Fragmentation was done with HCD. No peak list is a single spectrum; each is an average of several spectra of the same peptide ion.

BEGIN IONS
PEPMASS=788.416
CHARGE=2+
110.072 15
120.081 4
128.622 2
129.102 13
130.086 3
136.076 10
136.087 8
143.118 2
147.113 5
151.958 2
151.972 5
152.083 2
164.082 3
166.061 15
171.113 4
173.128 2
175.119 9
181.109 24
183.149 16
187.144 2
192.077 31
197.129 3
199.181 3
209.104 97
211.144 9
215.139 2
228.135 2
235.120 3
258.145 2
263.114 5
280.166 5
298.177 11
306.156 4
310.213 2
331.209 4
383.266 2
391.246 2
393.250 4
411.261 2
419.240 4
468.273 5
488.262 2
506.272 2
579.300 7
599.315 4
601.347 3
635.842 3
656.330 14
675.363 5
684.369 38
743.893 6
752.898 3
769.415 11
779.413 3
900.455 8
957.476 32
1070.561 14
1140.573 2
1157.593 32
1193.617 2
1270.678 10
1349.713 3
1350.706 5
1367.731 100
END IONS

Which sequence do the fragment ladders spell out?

The precursor's neutral mass is 1574.817 Da, given m/z 788.416 and charge 2+.

The y series is read from the C-terminus and starts from water plus a proton (19.018):
y1 175.119: +156.101 = R
y ion 331.209: +156.090 = possibly R, or G + V (order not shown)
y ion 468.273: +137.064 = H
y ion 599.315: +131.042 = M
y ion 656.330: +57.015 = G
y ion 769.415: +113.085 = L/I
y ion 900.455: +131.040 = M
y ion 957.476: +57.021 = G
y ion 1070.561: +113.085 = L/I
y ion 1157.593: +87.032 = S
y ion 1270.678: +113.085 = L/I
y ion 1367.731: +97.053 = P
How far from the last y ion to MH+? 208.09 = possibly A + H (order not shown)

For the b series, read from the N-terminus and start from a proton (1.007):
b2 209.104: +208.097 = possibly A + H (order not shown)
b3 306.156: +97.052 = P
b4 419.240: +113.084 = L/I
b5 506.272: +87.032 = S

What the steps support is [gap 208.097]PLSLGMLGMH[gap 156.090]R; they leave the rest open. Leu and Ile weigh the same, so both are written L.

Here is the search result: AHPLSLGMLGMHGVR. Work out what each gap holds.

AH accounts for the 208.097 gap (calc. 208.096).
GV accounts for the 156.090 gap (calc. 156.090).
Its calculated mass is 1574.817 Da, and the precursor gives 1574.817.

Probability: 99%
Matched peaks:
| m/z | ion |
|---|---|
| 175.119 | y1 |
| 331.209 | y3 |
| 468.273 | y4 |
| 599.315 | y5 |
| 656.330 | y6 |
| 769.415 | y7 |
| 900.455 | y8 |
| 957.476 | y9 |
| 1070.561 | y10 |
| 1157.593 | y11 |
| 579.300 | y11++ |
| 1270.678 | y12 |
| 635.842 | y12++ |
| 1367.731 | y13 |
| 684.369 | y13++ |
| 752.898 | y14++ |
| 209.104 | b2 |
| 306.156 | b3 |
| 419.240 | b4 |
| 506.272 | b5 |
| 1140.573 | y11-NH3 |
| 1349.713 | y13-H2O |
| 1350.706 | y13-NH3 |
| 675.363 | y13-H2O++ |
| 743.893 | y14-H2O++ |
| 488.262 | b5-H2O |
| 601.347 | b6-H2O |
| 181.109 | a2 |
| 391.246 | a4 |
| 779.413 | precursor-H2O++ |
| 143.118 | internal LG-CO |
| 171.113 | internal LG |
| 183.149 | internal PL-CO |
| 211.144 | internal PL |
| 235.120 | internal HP |
| 258.145 | internal SLG |
| 280.166 | internal PLS-H2O |
| 298.177 | internal PLS |
| 411.261 | internal PLSL |
| 110.072 | immonium H |